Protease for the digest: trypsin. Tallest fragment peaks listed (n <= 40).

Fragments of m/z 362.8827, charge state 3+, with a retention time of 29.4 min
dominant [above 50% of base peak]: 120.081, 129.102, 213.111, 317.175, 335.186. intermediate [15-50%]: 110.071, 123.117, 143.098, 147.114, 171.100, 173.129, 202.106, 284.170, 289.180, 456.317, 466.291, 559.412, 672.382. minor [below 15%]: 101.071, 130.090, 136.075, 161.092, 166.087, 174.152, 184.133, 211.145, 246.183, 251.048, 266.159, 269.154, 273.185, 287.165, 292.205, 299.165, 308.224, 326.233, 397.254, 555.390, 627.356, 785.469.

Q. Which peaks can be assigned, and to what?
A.
y1: 147.114
y2: 284.170
y3: 397.254
y5: 672.382
y6: 785.469
y1-H2O: 129.102
y2-H2O: 266.159
Q immonium: 101.071
H immonium: 110.071
F immonium: 120.081

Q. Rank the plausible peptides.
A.
  ITSLFQIHK (confidence 98%)

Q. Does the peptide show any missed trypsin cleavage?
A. No.